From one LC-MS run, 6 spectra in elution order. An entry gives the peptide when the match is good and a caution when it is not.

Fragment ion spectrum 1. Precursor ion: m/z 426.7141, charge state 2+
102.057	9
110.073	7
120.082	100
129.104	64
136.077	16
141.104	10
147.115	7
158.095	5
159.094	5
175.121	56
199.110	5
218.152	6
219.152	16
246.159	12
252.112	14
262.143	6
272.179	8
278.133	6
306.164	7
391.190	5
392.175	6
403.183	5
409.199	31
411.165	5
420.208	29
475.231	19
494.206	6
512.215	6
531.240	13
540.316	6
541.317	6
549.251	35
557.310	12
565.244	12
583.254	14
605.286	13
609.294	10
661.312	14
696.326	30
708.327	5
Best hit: FVVEDDK via the M+1 peak
Match confidence: 35%
Peak annotations:
102.057	9	immonium E
110.073	7	n/a
120.082	100	immonium F
129.104	64	y1-H2O
136.077	16	n/a
141.104	10	n/a
147.115	7	y1
158.095	5	n/a
159.094	5	n/a
175.121	56	n/a
199.110	5	n/a
218.152	6	n/a
219.152	16	a2
246.159	12	n/a
252.112	14	n/a
262.143	6	y2
272.179	8	n/a
278.133	6	n/a
306.164	7	n/a
391.190	5	n/a
392.175	6	n/a
403.183	5	n/a
409.199	31	n/a
411.165	5	n/a
420.208	29	n/a
475.231	19	n/a
494.206	6	n/a
512.215	6	n/a
531.240	13	n/a
540.316	6	n/a
541.317	6	n/a
549.251	35	n/a
557.310	12	n/a
565.244	12	n/a
583.254	14	n/a
605.286	13	y5
609.294	10	n/a
661.312	14	n/a
696.326	30	n/a
708.327	5	n/a

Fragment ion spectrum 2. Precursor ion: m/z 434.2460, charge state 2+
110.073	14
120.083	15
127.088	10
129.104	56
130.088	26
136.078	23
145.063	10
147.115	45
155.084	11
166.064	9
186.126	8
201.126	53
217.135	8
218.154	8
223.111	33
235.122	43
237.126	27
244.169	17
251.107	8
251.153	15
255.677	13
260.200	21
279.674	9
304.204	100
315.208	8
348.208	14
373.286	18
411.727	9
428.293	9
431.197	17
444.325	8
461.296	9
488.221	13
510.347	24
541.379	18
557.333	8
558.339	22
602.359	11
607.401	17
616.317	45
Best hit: TYNDILK via the M+1 peak
Match confidence: 80%
Peak annotations:
110.073	14	n/a
120.083	15	n/a
127.088	10	n/a
129.104	56	n/a
130.088	26	y1-NH3
136.078	23	immonium Y
145.063	10	n/a
147.115	45	y1
155.084	11	n/a
166.064	9	n/a
186.126	8	n/a
201.126	53	n/a
217.135	8	n/a
218.154	8	n/a
223.111	33	n/a
235.122	43	n/a
237.126	27	a2
244.169	17	n/a
251.107	8	n/a
251.153	15	n/a
255.677	13	n/a
260.200	21	y2
279.674	9	n/a
304.204	100	n/a
315.208	8	n/a
348.208	14	n/a
373.286	18	y3
411.727	9	n/a
428.293	9	n/a
431.197	17	n/a
444.325	8	n/a
461.296	9	n/a
488.221	13	n/a
510.347	24	n/a
541.379	18	n/a
557.333	8	n/a
558.339	22	n/a
602.359	11	y5
607.401	17	n/a
616.317	45	n/a

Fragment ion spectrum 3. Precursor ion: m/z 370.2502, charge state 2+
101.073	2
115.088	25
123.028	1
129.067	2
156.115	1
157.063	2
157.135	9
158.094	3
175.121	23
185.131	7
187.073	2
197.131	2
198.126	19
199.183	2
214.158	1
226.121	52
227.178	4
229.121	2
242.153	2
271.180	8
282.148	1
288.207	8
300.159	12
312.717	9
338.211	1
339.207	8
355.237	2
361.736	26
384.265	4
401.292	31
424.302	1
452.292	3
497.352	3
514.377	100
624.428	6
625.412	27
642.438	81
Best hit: VLS(-18.01)GLIR
Match confidence: 85%
Peak annotations:
101.073	2	n/a
115.088	25	n/a
123.028	1	n/a
129.067	2	n/a
156.115	1	n/a
157.063	2	n/a
157.135	9	n/a
158.094	3	y1-NH3
175.121	23	y1
185.131	7	n/a
187.073	2	n/a
197.131	2	n/a
198.126	19	n/a
199.183	2	n/a
214.158	1	n/a
226.121	52	n/a
227.178	4	n/a
229.121	2	n/a
242.153	2	n/a
271.180	8	y2-NH3
282.148	1	n/a
288.207	8	y2
300.159	12	n/a
312.717	9	n/a
338.211	1	n/a
339.207	8	b4
355.237	2	n/a
361.736	26	precursor-NH3++
384.265	4	y3-NH3
401.292	31	y3
424.302	1	n/a
452.292	3	b5
497.352	3	n/a
514.377	100	n/a
624.428	6	n/a
625.412	27	n/a
642.438	81	n/a

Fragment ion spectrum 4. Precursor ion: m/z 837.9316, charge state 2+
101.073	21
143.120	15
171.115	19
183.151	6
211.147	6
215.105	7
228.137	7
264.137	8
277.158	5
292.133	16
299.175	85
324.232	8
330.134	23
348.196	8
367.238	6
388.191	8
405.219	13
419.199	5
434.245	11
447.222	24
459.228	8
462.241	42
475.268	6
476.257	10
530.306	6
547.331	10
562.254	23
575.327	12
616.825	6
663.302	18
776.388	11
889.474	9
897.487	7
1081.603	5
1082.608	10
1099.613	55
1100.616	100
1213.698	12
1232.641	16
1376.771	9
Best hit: DVDIPFEGVIN(+0.98)NVSR
Match confidence: 25%
Competing matches: DVDIPFEGVLN(+0.98)NVSR, probability 25%; DVDIPFEGVINN(+0.98)VSR, probability 10%
Peak annotations (top candidate):
101.073	21	n/a
143.120	15	n/a
171.115	19	n/a
183.151	6	n/a
211.147	6	n/a
215.105	7	b2
228.137	7	n/a
264.137	8	n/a
277.158	5	n/a
292.133	16	n/a
299.175	85	n/a
324.232	8	n/a
330.134	23	b3
348.196	8	n/a
367.238	6	n/a
388.191	8	n/a
405.219	13	n/a
419.199	5	n/a
434.245	11	n/a
447.222	24	n/a
459.228	8	n/a
462.241	42	n/a
475.268	6	y4
476.257	10	n/a
530.306	6	n/a
547.331	10	n/a
562.254	23	n/a
575.327	12	n/a
616.825	6	y11++
663.302	18	n/a
776.388	11	n/a
889.474	9	n/a
897.487	7	n/a
1081.603	5	n/a
1082.608	10	n/a
1099.613	55	n/a
1100.616	100	n/a
1213.698	12	n/a
1232.641	16	y11
1376.771	9	n/a

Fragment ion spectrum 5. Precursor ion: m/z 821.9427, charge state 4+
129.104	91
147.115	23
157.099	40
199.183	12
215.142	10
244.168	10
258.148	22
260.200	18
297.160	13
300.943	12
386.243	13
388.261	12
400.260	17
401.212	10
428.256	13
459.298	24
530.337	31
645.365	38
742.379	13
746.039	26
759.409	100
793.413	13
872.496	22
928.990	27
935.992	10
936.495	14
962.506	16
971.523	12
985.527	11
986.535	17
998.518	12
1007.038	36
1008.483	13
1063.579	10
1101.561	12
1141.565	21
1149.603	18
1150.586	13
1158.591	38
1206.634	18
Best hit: GVTGLELADILHIDHANTAALGDNLNDAAQIK via the M+1 peak
Match confidence: 99%
Peak annotations:
129.104	91	a2
147.115	23	y1
157.099	40	b2
199.183	12	n/a
215.142	10	n/a
244.168	10	n/a
258.148	22	b3
260.200	18	y2
297.160	13	b4-H2O
300.943	12	n/a
386.243	13	n/a
388.261	12	y3
400.260	17	a5
401.212	10	n/a
428.256	13	b5
459.298	24	y4
530.337	31	y5
645.365	38	y6
742.379	13	y7-NH3
746.039	26	n/a
759.409	100	y7
793.413	13	n/a
872.496	22	y8
928.990	27	n/a
935.992	10	b18++
936.495	14	b18++ isotope
962.506	16	b19-H2O++
971.523	12	b19++
985.527	11	n/a
986.535	17	y9
998.518	12	b20-NH3++
1007.038	36	b20++
1008.483	13	n/a
1063.579	10	b21++
1101.561	12	y10
1141.565	21	y11-NH3
1149.603	18	b23++
1150.586	13	n/a
1158.591	38	y11
1206.634	18	b24++

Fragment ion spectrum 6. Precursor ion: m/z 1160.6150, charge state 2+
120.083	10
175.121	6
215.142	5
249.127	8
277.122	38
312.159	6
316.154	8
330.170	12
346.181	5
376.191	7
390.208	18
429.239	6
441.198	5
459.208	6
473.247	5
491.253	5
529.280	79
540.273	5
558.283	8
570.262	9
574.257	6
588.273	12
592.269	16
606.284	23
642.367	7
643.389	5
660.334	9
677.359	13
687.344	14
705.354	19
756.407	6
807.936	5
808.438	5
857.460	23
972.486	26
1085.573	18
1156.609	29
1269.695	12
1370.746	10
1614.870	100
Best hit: FELTDVPFTLAIDTNIPQER via the M+1 peak
Match confidence: 99%
Peak annotations:
120.083	10	immonium F
175.121	6	y1
215.142	5	internal LT
249.127	8	a2
277.122	38	b2
312.159	6	internal DVP
316.154	8	internal TDV
330.170	12	internal LTD
346.181	5	internal PFT
376.191	7	n/a
390.208	18	b3
429.239	6	internal LTDV
441.198	5	n/a
459.208	6	n/a
473.247	5	b4-H2O
491.253	5	b4
529.280	79	y4
540.273	5	n/a
558.283	8	n/a
570.262	9	n/a
574.257	6	n/a
588.273	12	b5-H2O
592.269	16	n/a
606.284	23	b5
642.367	7	y5
643.389	5	internal PFTLAI
660.334	9	n/a
677.359	13	y12-NH3++
687.344	14	b6-H2O
705.354	19	b6
756.407	6	y6
807.936	5	y14++
808.438	5	y14++ isotope
857.460	23	y7
972.486	26	y8
1085.573	18	y9
1156.609	29	y10
1269.695	12	y11
1370.746	10	y12
1614.870	100	y14

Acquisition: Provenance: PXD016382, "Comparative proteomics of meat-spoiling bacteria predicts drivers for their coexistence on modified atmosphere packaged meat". Conditions of this sample: material: bacterial cells; medium: meat simulation medium; time: exponential growth phase. Digestion protease: trypsin. Instrument: Q Exactive HF-X; fragmentation: HCD.